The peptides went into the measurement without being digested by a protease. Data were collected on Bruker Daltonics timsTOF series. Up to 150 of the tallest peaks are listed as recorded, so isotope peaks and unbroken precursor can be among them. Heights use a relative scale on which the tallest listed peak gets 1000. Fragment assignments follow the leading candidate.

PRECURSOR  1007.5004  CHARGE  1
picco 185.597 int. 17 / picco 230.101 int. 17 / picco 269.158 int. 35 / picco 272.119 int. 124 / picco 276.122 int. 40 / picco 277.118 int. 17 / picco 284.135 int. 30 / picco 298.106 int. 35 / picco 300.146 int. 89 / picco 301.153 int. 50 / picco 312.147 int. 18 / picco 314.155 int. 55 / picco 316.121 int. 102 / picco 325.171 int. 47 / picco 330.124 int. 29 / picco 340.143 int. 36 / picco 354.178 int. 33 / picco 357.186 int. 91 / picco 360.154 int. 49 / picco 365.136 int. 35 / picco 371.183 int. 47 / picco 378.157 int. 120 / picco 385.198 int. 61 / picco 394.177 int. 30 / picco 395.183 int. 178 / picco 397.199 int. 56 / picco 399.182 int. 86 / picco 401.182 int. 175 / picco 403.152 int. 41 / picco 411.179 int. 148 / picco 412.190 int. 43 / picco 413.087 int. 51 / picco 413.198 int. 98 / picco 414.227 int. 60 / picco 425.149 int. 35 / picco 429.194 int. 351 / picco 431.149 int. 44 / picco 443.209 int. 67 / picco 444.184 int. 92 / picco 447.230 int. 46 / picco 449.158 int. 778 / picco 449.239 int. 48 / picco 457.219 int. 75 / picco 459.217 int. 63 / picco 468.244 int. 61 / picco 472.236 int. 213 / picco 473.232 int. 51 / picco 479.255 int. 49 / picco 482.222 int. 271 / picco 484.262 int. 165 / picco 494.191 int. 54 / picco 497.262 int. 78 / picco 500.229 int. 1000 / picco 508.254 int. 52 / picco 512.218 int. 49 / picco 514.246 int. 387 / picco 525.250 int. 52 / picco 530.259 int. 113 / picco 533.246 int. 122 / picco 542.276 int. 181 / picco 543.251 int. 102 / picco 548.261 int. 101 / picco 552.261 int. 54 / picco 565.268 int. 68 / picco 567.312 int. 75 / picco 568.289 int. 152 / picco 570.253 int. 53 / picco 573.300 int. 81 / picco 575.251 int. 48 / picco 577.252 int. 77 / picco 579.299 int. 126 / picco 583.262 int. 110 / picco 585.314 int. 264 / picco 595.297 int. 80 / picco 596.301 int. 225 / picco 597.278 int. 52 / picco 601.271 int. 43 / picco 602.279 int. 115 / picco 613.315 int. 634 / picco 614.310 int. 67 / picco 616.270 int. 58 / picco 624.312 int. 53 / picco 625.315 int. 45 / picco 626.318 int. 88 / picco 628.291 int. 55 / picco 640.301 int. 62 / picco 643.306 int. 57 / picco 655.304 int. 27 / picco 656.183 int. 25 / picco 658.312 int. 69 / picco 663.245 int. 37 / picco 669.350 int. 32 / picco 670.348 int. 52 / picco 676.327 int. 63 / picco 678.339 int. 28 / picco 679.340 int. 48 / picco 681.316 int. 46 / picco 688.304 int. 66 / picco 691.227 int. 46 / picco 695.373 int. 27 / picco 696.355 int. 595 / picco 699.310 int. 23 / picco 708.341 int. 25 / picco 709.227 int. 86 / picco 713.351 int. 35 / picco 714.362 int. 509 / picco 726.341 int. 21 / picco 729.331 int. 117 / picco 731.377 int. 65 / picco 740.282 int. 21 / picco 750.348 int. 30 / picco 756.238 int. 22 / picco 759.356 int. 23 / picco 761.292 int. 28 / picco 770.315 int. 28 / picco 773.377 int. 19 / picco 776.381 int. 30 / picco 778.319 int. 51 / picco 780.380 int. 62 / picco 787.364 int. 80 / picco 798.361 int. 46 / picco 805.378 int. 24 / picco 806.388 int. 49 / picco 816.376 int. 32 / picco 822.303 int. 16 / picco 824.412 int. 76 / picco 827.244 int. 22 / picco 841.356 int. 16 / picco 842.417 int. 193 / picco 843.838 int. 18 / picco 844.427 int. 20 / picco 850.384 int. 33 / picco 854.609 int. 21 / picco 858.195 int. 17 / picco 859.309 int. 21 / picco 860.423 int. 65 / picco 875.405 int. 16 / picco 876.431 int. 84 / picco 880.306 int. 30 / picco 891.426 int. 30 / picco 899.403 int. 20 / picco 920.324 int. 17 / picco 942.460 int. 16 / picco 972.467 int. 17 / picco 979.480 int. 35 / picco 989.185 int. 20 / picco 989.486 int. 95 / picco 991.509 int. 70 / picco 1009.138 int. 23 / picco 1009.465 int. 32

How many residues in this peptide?
The peptide is 9 residues long.

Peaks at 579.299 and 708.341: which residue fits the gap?
The difference is 129.042, which corresponds to glutamate (E), residue mass 129.043.

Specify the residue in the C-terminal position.
It is phenylalanine (F).

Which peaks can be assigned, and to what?
395.183 (y3); 579.299 (y5); 708.341 (y6); 300.146 (b3); 429.194 (b4); 500.229 (b5); 613.315 (b6); 714.362 (b7); 842.417 (b8); 860.423 (y8-H2O); 411.179 (b4-H2O); 482.222 (b5-H2O); 595.297 (b6-H2O); 696.355 (b7-H2O); 824.412 (b8-H2O); 472.236 (a5); 585.314 (a6); 989.486 (parent-H2O); 272.119 (internal-AEA); 371.183 (internal-VAEA); 385.198 (internal-AEAI); 414.227 (internal-AITQ); 473.232 (a5 13C); 614.310 (b6 13C)

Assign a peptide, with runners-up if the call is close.
EVAEAITQF (0.99)